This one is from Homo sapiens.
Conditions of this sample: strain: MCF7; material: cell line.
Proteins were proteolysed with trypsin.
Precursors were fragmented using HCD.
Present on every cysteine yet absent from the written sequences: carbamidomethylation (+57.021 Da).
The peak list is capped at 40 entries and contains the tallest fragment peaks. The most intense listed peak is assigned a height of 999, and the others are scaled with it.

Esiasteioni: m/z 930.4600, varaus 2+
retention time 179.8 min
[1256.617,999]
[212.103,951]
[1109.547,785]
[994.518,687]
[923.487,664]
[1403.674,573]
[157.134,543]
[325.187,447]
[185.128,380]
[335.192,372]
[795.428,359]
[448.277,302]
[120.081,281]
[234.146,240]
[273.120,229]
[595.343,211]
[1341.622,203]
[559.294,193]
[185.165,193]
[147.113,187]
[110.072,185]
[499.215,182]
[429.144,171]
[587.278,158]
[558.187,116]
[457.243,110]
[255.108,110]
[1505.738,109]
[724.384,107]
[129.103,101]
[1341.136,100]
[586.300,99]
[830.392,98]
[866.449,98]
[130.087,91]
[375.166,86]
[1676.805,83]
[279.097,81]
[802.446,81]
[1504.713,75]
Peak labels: [(147.113, "y1 +K"), (234.146, "y2 +S"), (335.192, "y3 +T"), (448.277, "y4 +L"), (595.343, "y5 +F"), (724.384, "y6 +E"), (795.428, "y7 +A"), (866.449, "y8 +A"), (923.487, "y9 +G"), (994.518, "y10 +A"), (1109.547, "y11 +D"), (1256.617, "y12 +F"), (1403.674, "y13 +F"), (1504.713, "y14 +T"), (185.128, "b2 +AI"), (457.243, "b5 +GNT"), (129.103, "y1-H2O"), (130.087, "y1-NH3"), (586.300, "b6-H2O"), (587.278, "b6-NH3"), (157.134, "a2"), (255.108, "int GNT-H2O"), (273.120, "int GNT"), (120.081, "imm F")]
Ranked matches: {"AIGNTFFDAGAAEFLTSK": "99%"}
Molecular formula: C85H126N20O27 | Theoretical neutral mass: 1858.9101 Da | Mass error: -2.5 ppm | Share of listed intensity explained: 70% | Bonds covered: 15 of 17 | Taxon: Homo sapiens | Order not fixed by the main ion series: A1-I2, G3-N4